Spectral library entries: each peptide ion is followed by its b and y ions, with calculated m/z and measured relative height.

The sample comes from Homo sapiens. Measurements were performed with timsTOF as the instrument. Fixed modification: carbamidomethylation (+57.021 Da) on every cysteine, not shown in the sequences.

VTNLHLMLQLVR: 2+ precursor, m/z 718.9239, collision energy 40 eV
274.187  31 [y2]
387.271  42 [y3]
428.250  6 [b4]
515.330  71 [y4]
565.309  81 [b5]
628.414  53 [y5]
678.393  36 [b6]
759.455  72 [y6]
809.434  64 [b7]
872.539  82 [y7]
1009.598  100 [y8]
1122.682  33 [y9]
1337.772  7 [y11]

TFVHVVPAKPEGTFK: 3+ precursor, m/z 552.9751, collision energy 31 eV
249.123  16 [b2]
339.676  14 [y6^2+]
348.192  18 [b3]
395.229  19 [y3]
426.242  2 [b8^2+]
439.243  34 [y8^2+]
452.250  22 [y4]
485.251  40 [b4]
487.769  19 [y9^2+]
537.303  11 [y10^2+]
538.816  5 [b10^2+]
581.293  24 [y5]
584.319  28 [b5]
586.837  14 [y11^2+]
631.848  25 [b12^2+]
655.367  32 [y12^2+]
678.346  100 [y6]
682.372  7 [b13^2+]
683.388  31 [b6]
704.901  20 [y13^2+]
780.440  7 [b7]
806.441  9 [y7]
851.477  15 [b8]
877.478  8 [y8]
974.531  11 [y9]
979.572  8 [b9]
1073.599  5 [y10]
1172.667  7 [y11]

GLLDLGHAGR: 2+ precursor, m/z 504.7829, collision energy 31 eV
284.197  24 [b3]
303.178  26 [y3]
399.224  81 [b4]
440.236  51 [y4]
497.258  100 [y5]
512.308  28 [b5]
569.329  21 [b6]
610.342  53 [y6]
725.369  74 [y7]
777.425  29 [b8]
838.453  89 [y8]

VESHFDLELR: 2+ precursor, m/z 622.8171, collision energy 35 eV
229.118  11 [b2]
288.203  34 [y2]
316.150  13 [b3]
417.246  27 [y3]
453.209  19 [b4]
530.330  49 [y4]
600.278  7 [b5]
645.357  46 [y5]
715.305  26 [b6]
792.425  100 [y6]
929.484  18 [y7]
957.431  10 [b8]
1016.516  22 [y8]
1070.515  15 [b9]
1145.559  13 [y9]

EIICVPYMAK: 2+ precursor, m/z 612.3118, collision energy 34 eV
243.134  59 [b2]
349.190  85 [y3]
512.254  81 [y4]
609.307  100 [y5]
708.375  63 [y6]
868.406  95 [y7]
981.490  50 [y8]

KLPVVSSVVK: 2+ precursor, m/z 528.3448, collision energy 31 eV
345.250  54 [y3]
519.314  37 [y5]
618.382  67 [y6]
711.440  33 [b7]
717.451  35 [y7]
814.503  100 [y8]
927.587  34 [y9]